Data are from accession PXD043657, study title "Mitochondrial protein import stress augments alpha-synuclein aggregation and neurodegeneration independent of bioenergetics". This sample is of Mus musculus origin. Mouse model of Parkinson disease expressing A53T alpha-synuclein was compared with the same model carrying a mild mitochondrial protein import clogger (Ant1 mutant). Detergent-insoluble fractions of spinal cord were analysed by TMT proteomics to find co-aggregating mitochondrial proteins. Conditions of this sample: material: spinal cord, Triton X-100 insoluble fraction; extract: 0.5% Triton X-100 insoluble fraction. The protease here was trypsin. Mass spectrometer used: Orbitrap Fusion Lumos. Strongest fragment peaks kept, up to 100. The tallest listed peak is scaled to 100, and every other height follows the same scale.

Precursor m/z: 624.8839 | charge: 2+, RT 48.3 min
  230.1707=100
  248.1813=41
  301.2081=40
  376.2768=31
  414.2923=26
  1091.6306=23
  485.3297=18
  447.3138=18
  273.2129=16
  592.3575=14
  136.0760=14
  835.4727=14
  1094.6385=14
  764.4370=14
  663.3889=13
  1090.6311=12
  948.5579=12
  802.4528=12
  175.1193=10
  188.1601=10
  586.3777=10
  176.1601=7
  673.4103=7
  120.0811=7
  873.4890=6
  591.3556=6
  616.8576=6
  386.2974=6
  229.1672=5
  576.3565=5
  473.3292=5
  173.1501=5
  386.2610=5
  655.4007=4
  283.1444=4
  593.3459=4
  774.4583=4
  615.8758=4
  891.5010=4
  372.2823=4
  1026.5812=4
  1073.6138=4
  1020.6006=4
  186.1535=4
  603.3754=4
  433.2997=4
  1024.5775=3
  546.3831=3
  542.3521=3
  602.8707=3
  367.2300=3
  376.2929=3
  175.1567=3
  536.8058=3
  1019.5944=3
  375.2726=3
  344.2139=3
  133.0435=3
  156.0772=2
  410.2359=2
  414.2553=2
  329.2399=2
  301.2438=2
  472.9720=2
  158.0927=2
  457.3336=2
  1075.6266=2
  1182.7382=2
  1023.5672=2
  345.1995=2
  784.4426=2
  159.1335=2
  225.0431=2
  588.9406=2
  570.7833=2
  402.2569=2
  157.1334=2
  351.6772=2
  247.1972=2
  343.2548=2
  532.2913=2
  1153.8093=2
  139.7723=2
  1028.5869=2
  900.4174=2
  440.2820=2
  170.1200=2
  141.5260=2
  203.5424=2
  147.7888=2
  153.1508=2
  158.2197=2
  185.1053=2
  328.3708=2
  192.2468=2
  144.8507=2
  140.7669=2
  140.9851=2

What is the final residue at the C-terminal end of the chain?
K = lysine.

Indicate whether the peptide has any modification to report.
Reportable modification: yes; a TMT 6/10/11-plex tag on the N-terminus and a TMT 6/10/11-plex tag on K8.

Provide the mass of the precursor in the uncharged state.
1247.753 Da. Working: subtract the proton mass 1.00728 from the m/z, then multiply by 2.

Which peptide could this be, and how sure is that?
[TMT6plex]-ALATSEAK[TMT6plex]
Reliability: 0.99
Alternative assignments: none found

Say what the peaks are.
- 376.2768: y(1)
- 447.3138: y(2)
- 576.3565: y(3)
- 663.3889: y(4)
- 764.4370: y(5)
- 835.4727: y(6)
- 948.5579: y(7)
- 301.2081: b(1)
- 414.2923: b(2)
- 485.3297: b(3)
- 586.3777: b(4)
- 673.4103: b(5)
- 802.4528: b(6)
- 873.4890: b(7)
- 655.4007: b(5)-H2O
- 784.4426: b(6)-H2O
- 273.2129: a(1)
- 386.2974: a(2)
- 457.3336: a(3)
- 774.4583: a(6)
- 615.8758: parent-H2O(2+)
- 230.1707: cleaved tag

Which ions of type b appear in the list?
b1, b2, b3, b4, b5, b6 and b7.

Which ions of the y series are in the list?
y1, y2, y3, y4, y5, y6 and y7.